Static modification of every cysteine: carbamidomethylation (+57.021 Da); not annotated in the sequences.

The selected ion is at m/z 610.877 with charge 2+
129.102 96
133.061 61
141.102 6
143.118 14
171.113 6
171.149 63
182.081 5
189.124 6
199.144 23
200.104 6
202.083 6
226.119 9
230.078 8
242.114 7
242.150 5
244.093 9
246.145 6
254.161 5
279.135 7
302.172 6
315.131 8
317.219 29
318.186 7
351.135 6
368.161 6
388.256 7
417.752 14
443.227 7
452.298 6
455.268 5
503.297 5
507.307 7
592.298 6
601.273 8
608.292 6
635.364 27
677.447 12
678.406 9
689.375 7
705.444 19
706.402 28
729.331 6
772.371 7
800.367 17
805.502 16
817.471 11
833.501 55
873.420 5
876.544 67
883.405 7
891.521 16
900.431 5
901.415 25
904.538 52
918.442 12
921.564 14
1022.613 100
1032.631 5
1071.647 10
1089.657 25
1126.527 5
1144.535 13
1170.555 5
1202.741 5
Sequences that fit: {"VVPRGPVQAKGL": "99%"}
Chemical formula: C55H97N17O14; Monoisotopic mass: 1219.7401 Da; Matched intensity: 51%; Bonds covered: 7 of 11; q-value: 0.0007; From protein: 2-oxoisovalerate dehydrogenase subunit beta, mitochondrial (bckd-1b, Q93619); Measured neutral mass: 1219.739 Da; Order not shown by the fragments: P3-R4, G5-V7
Annotation:
y2-H2O	171.11
a2	171.15
y2	189.12
b2	199.14
y3	317.22
y4	388.26
b4	452.30
y10-NH3++	503.30
internal PRGPV	507.31
internal PRGPVQ	635.36
a7	677.45
b7	705.44
a8	805.50
b8	833.50
a9	876.54
b9	904.54
y10	1022.61
b10	1032.63
b11-H2O	1071.65
b11	1089.66

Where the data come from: Taxonomy: Caenorhabditis elegans. Recorded for this sample: strain: syp-4::ha(ie29); gfp::cosa-1(meIs8); genotype: HA-tagged SYP-4, GFP-tagged COSA-1; material: meiotic nuclei from germline; time: young adult (48 hours after L1); medium: peptone-enriched nematode growth medium with E. coli OP50; treatment: bait: anti-HA antibody (SYP-4::HA); extract: anti-HA immunoprecipitation, in-gel digestion. For digestion, chymotrypsin was used.